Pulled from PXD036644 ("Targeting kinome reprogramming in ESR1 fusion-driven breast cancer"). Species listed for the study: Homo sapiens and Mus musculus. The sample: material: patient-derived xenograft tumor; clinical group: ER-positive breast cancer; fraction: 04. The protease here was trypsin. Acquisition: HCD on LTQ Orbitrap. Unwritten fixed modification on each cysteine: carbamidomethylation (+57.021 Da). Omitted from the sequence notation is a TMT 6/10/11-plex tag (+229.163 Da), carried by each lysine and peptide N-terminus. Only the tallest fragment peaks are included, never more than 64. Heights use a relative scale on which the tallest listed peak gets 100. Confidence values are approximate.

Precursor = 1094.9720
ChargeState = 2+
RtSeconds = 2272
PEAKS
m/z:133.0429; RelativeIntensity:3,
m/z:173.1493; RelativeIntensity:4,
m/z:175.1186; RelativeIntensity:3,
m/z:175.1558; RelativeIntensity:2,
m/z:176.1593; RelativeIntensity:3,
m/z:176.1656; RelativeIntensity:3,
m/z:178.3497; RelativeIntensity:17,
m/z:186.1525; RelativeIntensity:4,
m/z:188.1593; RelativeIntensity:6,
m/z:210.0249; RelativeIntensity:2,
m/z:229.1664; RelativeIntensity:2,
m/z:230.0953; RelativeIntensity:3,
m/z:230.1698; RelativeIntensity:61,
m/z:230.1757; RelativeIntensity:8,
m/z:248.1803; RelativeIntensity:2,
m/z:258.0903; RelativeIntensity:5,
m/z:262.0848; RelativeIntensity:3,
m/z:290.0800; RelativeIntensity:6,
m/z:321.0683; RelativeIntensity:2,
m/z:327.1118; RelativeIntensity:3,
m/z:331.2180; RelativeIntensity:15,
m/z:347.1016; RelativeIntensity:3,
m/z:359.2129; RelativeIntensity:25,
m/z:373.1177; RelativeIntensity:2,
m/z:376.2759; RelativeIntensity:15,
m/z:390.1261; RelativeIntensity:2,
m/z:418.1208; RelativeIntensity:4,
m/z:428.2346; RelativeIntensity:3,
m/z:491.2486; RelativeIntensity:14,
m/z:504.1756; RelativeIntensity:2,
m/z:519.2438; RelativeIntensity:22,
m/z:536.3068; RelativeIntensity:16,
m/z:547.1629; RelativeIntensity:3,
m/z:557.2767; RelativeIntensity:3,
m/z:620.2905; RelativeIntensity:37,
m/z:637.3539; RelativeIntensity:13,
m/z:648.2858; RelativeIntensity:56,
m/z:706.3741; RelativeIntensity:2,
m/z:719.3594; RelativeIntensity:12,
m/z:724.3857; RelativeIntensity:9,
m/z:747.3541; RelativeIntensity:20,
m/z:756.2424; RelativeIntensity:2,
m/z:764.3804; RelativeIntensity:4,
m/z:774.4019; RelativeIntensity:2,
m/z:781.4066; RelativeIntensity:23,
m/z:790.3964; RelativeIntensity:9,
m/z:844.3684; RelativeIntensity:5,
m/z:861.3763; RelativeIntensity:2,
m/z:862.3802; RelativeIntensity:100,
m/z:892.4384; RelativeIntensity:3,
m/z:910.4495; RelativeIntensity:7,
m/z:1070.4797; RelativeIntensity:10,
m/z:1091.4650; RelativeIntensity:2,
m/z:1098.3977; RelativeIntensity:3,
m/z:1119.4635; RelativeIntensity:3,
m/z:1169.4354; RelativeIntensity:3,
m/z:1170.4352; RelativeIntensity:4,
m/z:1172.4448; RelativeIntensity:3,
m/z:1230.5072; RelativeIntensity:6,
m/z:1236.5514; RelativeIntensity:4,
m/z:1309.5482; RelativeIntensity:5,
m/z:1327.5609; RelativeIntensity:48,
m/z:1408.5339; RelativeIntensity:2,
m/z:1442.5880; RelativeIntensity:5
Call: ECEVDPCCEGSTCK, confident
Formula: C80[13C]8H143N21[15N]2O33S4 | Theoretical neutral mass: 2187.9311 Da | Precursor mass error: -0.7 ppm | Share of listed intensity explained: 85% | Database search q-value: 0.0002 | Protein: Disintegrin and metalloproteinase domain-containing protein 9 (Adam9, Q61072) | Residues: 435-448 | Species: Mus musculus | Residues whose order the peaks leave open: none
Fragment matches: {"376.2759": "y1", "536.3068": "y2", "637.3539": "y3", "724.3857": "y4", "781.4066": "y5", "910.4495": "y6", "1070.4797": "y7", "1230.5072": "y8", "1327.5609": "y9", "1442.5880": "y10", "359.2129": "b1", "519.2438": "b2", "648.2858": "b3", "747.3541": "b4", "862.3802": "b5", "1119.4635": "b7", "1408.5339": "b9", "706.3741": "y4-H2O", "764.3804": "y5-NH3", "892.4384": "y6-H2O", "1309.5482": "y9-H2O", "844.3684": "b5-H2O", "331.2180": "a1", "491.2486": "a2", "620.2905": "a3", "719.3594": "a4", "1091.4650": "a7", "230.0953": "int(PC-CO)", "258.0903": "int(PC)", "262.0848": "int(TC)", "290.0800": "int(CE)", "321.0683": "int(CC)", "347.1016": "int(CEG)", "373.1177": "int(DPC)", "418.1208": "int(PCC)", "504.1756": "int(CEVD)", "547.1629": "int(PCCE)", "133.0429": "Imm-C(cam)", "230.1698": "tag ion"}